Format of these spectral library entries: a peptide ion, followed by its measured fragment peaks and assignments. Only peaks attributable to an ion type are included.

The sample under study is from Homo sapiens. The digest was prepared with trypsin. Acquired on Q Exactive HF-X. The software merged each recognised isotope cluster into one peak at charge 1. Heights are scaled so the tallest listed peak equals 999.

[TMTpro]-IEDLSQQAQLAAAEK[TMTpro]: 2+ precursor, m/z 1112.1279
305.2139 580 whole tag
390.3033 195 a(1)
418.2985 594 b(1)
451.3202 898 y(1)
547.3408 258 b(2)
580.3630 316 y(2)
651.4012 580 y(3)
662.3688 999 b(3)
722.4370 506 y(4)
775.4530 449 b(4)
793.4745 458 y(5)
862.4852 370 b(5)
906.5604 92 y(6)
972.5364 172 b(6)-H2O
990.5446 102 b(6)
1034.6172 170 y(7)
1431.7815 335 y(11)-NH3
Certainty: high

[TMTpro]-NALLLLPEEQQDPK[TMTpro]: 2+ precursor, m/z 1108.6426
305.2138 104 whole tag
356.1455 21 int PEE
419.2574 103 b(1)
451.3205 161 y(1)
462.2998 43 a(2)
484.2038 18 int PEEQ
490.2949 170 b(2)
548.3736 999 y(2)
575.3849 56 a(3)
603.3800 313 b(3)
663.4004 41 y(3)
688.4698 29 a(4)
716.4633 474 b(4)
727.2905 53 int PEEQQD
791.4541 12 y(4)
801.5544 43 a(5)
812.5223 17 b(5)-NH3
829.5472 502 b(5)
942.6317 206 b(6)
1048.5533 16 y(6)
1274.6553 171 y(8)
1387.7371 42 y(9)
Certainty: high